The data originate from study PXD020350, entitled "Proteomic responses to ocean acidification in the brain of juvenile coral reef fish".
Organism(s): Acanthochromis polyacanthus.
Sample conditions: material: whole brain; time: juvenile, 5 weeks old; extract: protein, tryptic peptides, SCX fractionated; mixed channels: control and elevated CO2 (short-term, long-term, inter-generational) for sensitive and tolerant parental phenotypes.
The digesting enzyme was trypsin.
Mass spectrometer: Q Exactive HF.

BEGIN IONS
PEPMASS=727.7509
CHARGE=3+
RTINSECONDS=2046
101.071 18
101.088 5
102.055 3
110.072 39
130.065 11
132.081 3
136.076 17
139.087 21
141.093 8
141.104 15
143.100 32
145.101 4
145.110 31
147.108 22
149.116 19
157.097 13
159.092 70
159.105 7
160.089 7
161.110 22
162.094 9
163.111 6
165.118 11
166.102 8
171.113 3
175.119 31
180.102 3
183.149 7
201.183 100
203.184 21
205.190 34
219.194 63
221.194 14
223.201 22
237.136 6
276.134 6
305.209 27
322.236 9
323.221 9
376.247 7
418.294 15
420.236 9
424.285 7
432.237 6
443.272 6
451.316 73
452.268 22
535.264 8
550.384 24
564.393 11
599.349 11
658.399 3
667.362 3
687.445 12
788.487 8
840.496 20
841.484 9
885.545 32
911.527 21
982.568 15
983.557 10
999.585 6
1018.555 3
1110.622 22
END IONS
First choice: [iTRAQ8plex]-FFQLAAQWPTHVK[iTRAQ8plex] (confidence 99%)
PTMs: an iTRAQ 8-plex tag on the N-terminus and an iTRAQ 8-plex tag on K13 | Elemental formula: C91[13C]14H157N25[15N]2O23 | Monoisotopic mass: 2180.2356 Da | Precursor error: -2.2 ppm | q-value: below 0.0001 | Measured neutral mass: 2180.231 Da | Order taken from the database: F1-F2, Q3-L4
Ion assignments: [(451.316, "y1"), (550.384, "y2"), (687.445, "y3"), (788.487, "y4"), (885.545, "y5"), (443.272, "y5++"), (599.349, "b2"), (840.496, "b4"), (911.527, "b5"), (982.568, "b6"), (1110.622, "b7"), (424.285, "a1"), (101.071, "Q immonium"), (110.072, "H immonium"), (159.092, "W immonium"), (305.209, "intact tag")]